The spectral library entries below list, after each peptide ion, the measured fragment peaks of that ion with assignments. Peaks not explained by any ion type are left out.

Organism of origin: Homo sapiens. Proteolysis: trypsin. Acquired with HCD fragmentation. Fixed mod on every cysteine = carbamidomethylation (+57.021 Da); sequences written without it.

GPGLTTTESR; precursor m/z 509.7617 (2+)
mz: 127.087; h: 59; id: a2 / mz: 155.082; h: 42; id: b2 / mz: 175.120; h: 15; id: y1 / mz: 212.103; h: 56; id: b3 / mz: 245.123; h: 4; id: y2-NH3
mz: 262.151; h: 23; id: y2 / mz: 268.167; h: 5; id: int. PGL / mz: 297.193; h: 45; id: a4 / mz: 325.190; h: 8; id: b4 / mz: 481.252; h: 5; id: y9++
mz: 492.244; h: 21; id: y4 / mz: 500.759; h: 7; id: parent-H2O++ / mz: 593.290; h: 33; id: y5 / mz: 676.326; h: 5; id: y6-H2O / mz: 677.315; h: 4; id: y6-NH3
mz: 694.336; h: 100; id: y6 / mz: 807.424; h: 12; id: y7 / mz: 846.436; h: 11; id: y8-H2O / mz: 847.424; h: 6; id: y8-NH3 / mz: 864.443; h: 62; id: y8
Confidence in the match: 99%

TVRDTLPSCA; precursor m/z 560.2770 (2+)
mz: 133.043; h: 57; id: immonium C(cam) / mz: 173.129; h: 9; id: a2 / mz: 201.124; h: 3; id: b2 / mz: 232.076; h: 15; id: y2-H2O / mz: 250.086; h: 61; id: y2
mz: 327.112; h: 12; id: int. PSC-H2O / mz: 337.119; h: 8; id: y3 / mz: 345.124; h: 8; id: int. PSC / mz: 434.170; h: 25; id: y4 / mz: 472.252; h: 4; id: b4
mz: 545.304; h: 8; id: a5 / mz: 555.290; h: 5; id: b5-H2O / mz: 573.299; h: 31; id: b5 / mz: 658.389; h: 67; id: a6 / mz: 668.372; h: 5; id: b6-H2O
mz: 686.383; h: 100; id: b6 / mz: 842.476; h: 26; id: a8 / mz: 852.458; h: 33; id: b8-H2O / mz: 870.470; h: 29; id: b8 / mz: 919.438; h: 5; id: y8
Confidence in the match: 99%

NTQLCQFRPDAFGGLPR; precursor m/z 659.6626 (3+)
mz: 120.081; h: 33; id: immonium F / mz: 133.043; h: 30; id: immonium C(cam) / mz: 175.119; h: 33; id: y1 / mz: 188.103; h: 25; id: a2 / mz: 198.088; h: 17; id: b2-H2O
mz: 216.099; h: 21; id: b2 / mz: 230.115; h: 16; id: int. TQ / mz: 255.146; h: 23; id: y2-NH3 / mz: 326.147; h: 15; id: b3-H2O / mz: 344.158; h: 13; id: b3
mz: 499.298; h: 18; id: y5 / mz: 543.298; h: 19; id: y10++ / mz: 616.831; h: 34; id: y11++ / mz: 672.347; h: 15; id: y12-NH3++ / mz: 680.857; h: 25; id: y12++
mz: 681.359; h: 27; id: y12++ isotope / mz: 717.409; h: 24; id: y7 / mz: 760.874; h: 100; id: y13++ / mz: 817.415; h: 86; id: y14++ / mz: 872.940; h: 18; id: y15-NH3++
mz: 881.442; h: 40; id: y15++ / mz: 881.948; h: 56; id: y15++ isotope / mz: 929.481; h: 40; id: y9
Confidence in the match: 99%

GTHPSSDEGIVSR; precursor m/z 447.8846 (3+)
mz: 110.071; h: 23; id: immonium H / mz: 112.087; h: 3; id: immonium R-NH3 / mz: 143.118; h: 18; id: int. GI-CO / mz: 157.097; h: 3; id: int. PS-CO / mz: 158.092; h: 8; id: y1-NH3
mz: 159.113; h: 2; id: int. VS-CO / mz: 169.061; h: 2; id: int. EG-H2O / mz: 171.113; h: 4; id: int. GI / mz: 175.119; h: 33; id: y1 / mz: 181.114; h: 4; id: y3++
mz: 185.057; h: 2; id: int. SD-H2O / mz: 185.093; h: 4; id: int. PS / mz: 185.166; h: 4; id: int. IV-CO / mz: 187.072; h: 2; id: int. EG / mz: 187.108; h: 4; id: int. VS
mz: 203.066; h: 3; id: int. SD / mz: 213.161; h: 2; id: int. IV / mz: 217.082; h: 2; id: int. DE-CO / mz: 235.121; h: 6; id: int. HP / mz: 237.656; h: 2; id: y4++
mz: 245.077; h: 4; id: int. DE / mz: 245.124; h: 14; id: y2-NH3 / mz: 262.151; h: 38; id: y2 / mz: 278.125; h: 7; id: b3-H2O / mz: 296.135; h: 22; id: b3
mz: 332.639; h: 2; id: b7-H2O++ / mz: 341.646; h: 1; id: b7++ / mz: 343.209; h: 7; id: y3-H2O / mz: 344.193; h: 6; id: y3-NH3 / mz: 361.219; h: 100; id: y3
mz: 387.150; h: 9; id: int. PSSD / mz: 474.306; h: 14; id: y4 / mz: 480.222; h: 3; id: b5 / mz: 531.324; h: 37; id: y5 / mz: 549.244; h: 4; id: b6-H2O
mz: 567.253; h: 3; id: b6 / mz: 573.219; h: 2; id: int. PSSDEG / mz: 642.356; h: 3; id: y6-H2O / mz: 660.374; h: 6; id: y6 / mz: 664.270; h: 4; id: b7-H2O
mz: 682.279; h: 17; id: b7 / mz: 793.316; h: 1; id: b8-H2O / mz: 811.329; h: 2; id: b8 / mz: 850.336; h: 7; id: b9-H2O / mz: 868.342; h: 22; id: b9
mz: 981.414; h: 2; id: b10
Confidence in the match: 99%

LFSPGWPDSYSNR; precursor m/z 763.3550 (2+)
mz: 120.081; h: 49; id: immonium F / mz: 136.076; h: 16; id: immonium Y / mz: 159.091; h: 39; id: immonium W / mz: 175.119; h: 19; id: y1 / mz: 224.104; h: 8; id: int. SPG-H2O
mz: 233.165; h: 19; id: a2 / mz: 242.115; h: 10; id: int. SPG / mz: 261.160; h: 11; id: b2 / mz: 341.162; h: 11; id: int. PGW / mz: 626.289; h: 31; id: y5
mz: 741.317; h: 8; id: y6 / mz: 821.347; h: 6; id: y7-NH3 / mz: 838.370; h: 100; id: y7 / mz: 1024.452; h: 6; id: y8 / mz: 1178.522; h: 19; id: y10
mz: 1265.552; h: 7; id: y11
Confidence in the match: 99%

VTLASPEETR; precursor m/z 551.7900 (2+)
mz: 112.087; h: 7; id: immonium R-NH3 / mz: 129.114; h: 9; id: immonium R / mz: 158.093; h: 7; id: y1-NH3 / mz: 173.128; h: 39; id: a2 / mz: 175.119; h: 48; id: y1
mz: 183.114; h: 25; id: b2-H2O / mz: 201.123; h: 34; id: b2 / mz: 272.161; h: 8; id: int. LAS / mz: 276.168; h: 27; id: y2 / mz: 296.196; h: 31; id: b3-H2O
mz: 316.157; h: 11; id: y5++ / mz: 534.244; h: 38; id: y4 / mz: 614.274; h: 7; id: y5-NH3 / mz: 631.302; h: 55; id: y5 / mz: 701.318; h: 8; id: y6-NH3
mz: 718.333; h: 75; id: y6 / mz: 789.373; h: 100; id: y7 / mz: 902.458; h: 71; id: y8 / mz: 1003.503; h: 16; id: y9
Confidence in the match: 99%